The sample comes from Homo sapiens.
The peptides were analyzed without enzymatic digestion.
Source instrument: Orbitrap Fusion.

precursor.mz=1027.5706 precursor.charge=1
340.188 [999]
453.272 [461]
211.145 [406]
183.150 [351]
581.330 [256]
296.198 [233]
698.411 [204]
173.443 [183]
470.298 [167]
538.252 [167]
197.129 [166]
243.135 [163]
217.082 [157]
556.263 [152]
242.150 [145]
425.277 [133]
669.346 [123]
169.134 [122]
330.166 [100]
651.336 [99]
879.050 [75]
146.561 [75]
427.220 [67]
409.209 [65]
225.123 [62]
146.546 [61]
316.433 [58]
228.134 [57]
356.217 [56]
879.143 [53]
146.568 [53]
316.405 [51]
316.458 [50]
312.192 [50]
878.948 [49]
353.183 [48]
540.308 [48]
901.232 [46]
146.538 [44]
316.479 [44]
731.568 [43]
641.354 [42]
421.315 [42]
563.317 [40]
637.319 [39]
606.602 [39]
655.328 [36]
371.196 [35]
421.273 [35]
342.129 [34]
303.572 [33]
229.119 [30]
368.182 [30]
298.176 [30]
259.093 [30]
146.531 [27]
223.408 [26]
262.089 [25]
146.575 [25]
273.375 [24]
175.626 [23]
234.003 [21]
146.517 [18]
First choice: SEIPLELQV (prob. 0.90)
PTMs: none; Chemical formula: C46H78N10O16; Monoisotopic mass: 1026.5597 Da; Error: +3.5 ppm; Explained intensity: 15%; Cleavages seen: 5 of 8; Protein: Nesprin-2 (SYNE2, Q8WXH0); Residues: 1710-1718; Species: Homo sapiens
Peaks accounted for: 698.411 -> y6, 217.082 -> b2, 669.346 -> b6, 330.166 -> b3, 651.336 -> b6-H2O, 427.220 -> b4, 409.209 -> b4-H2O, 228.134 -> y2-H2O, 540.308 -> b5, 641.354 -> a6